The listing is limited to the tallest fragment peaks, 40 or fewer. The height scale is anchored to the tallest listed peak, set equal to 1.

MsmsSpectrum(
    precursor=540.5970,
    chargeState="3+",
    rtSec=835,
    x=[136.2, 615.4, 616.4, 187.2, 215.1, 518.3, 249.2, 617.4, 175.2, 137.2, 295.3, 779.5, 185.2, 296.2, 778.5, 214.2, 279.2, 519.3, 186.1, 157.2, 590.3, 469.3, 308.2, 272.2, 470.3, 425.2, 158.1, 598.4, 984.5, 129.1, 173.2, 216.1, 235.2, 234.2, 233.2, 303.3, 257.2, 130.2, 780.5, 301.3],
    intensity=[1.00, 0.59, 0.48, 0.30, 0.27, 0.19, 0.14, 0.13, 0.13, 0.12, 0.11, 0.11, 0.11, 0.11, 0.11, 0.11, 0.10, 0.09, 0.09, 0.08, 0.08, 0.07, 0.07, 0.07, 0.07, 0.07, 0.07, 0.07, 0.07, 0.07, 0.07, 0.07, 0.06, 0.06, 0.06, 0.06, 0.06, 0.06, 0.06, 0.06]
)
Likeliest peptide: VDANSVNAAYPSQAGR
Probability: 99%
Modifications: none
Theoretical neutral mass: 1618.7699 Da
Share of listed intensity explained: 55%
Bonds covered: 7 of 15
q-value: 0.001
From protein: Collagen alpha-1(IV) chain isoform X1 (LOC725926, A0A7M7G9D4)
Location: 290-305
Observed mass: 1618.769 Da
Stretches of unproven order: V1-D2, A3-A8, S12-Q13, A14-G15
Assigned peaks: imm Y = 136.2; y(6) = 615.4; a(2) = 187.2; b(2) = 215.1; y(5) = 518.3; y(1) = 175.2; y(7) = 778.5; y(2)-H2O = 214.2; y(1)-H2O = 157.2; b(5)-H2O = 469.3; y(6)(2+) = 308.2; y(8)(2+) = 425.2; y(6)-NH3 = 598.4; y(3) = 303.3

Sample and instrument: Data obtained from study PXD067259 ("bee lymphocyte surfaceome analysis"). The sample comes from Apis mellifera. Sample conditions: material: hemocytes; extract: cell-surface tryptic shaving peptides. The peptides result from digestion with trypsin. Recorded with HCD fragmentation (instrument: Orbitrap Exploris 240). Fragment masses are of low resolution, good to about 0.5 m/z.